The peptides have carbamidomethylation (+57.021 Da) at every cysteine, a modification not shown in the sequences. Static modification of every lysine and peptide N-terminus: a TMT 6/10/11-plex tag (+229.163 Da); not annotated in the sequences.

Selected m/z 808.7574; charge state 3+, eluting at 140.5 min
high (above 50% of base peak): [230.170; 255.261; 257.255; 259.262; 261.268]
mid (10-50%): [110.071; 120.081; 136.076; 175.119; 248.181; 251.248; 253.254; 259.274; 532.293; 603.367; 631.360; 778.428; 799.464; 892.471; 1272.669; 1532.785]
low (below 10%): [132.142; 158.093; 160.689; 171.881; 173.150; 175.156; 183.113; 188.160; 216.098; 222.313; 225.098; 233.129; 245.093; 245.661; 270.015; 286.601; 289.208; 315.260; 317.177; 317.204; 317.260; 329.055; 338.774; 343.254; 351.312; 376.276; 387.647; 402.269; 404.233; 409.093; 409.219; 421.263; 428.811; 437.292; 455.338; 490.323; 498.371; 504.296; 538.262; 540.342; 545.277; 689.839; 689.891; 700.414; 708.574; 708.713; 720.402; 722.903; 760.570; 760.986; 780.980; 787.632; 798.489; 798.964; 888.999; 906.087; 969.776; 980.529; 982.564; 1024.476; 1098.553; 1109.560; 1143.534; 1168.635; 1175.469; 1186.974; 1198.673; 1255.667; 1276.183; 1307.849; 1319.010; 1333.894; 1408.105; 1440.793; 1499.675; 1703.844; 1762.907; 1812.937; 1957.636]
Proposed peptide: SSQVFNPYTEFKEFSR
Conf.: secure
Modifications: only the fixed ones; Monoisotopic mass: 2423.2527 Da; Share of listed intensity explained: 27%; Cleavages seen: 10 of 15; Protein: EF-hand domain-containing protein (MGAL_10B077329, A0A8B6CPK8); Protein positions: 27-42; Organism: Mytilus galloprovincialis; Order not fixed by the main ion series: P7-Y8, T9-K12, F14-S15
Fragment annotation:
120.081  imm F
136.076  imm Y
158.093  y1-NH3
175.119  y1
230.170  tag ion
289.208  a1
317.204  b1
404.233  b2
409.219  y3
504.296  a3
532.293  b3
538.262  y4
603.367  a4
631.360  b4
778.428  b5
892.471  b6
1272.669  y8
1532.785  y10

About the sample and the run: Taxon: Mytilus galloprovincialis. Sample conditions: material: oocytes; multiplexed conditions: seawater control, DMSO 1.5 M, ethylene glycol 1.5 M, each cryoprotectant with flash freezing or monitored slow freezing; fraction: 8. Proteins were digested with trypsin. The instrument was LTQ Orbitrap Elite.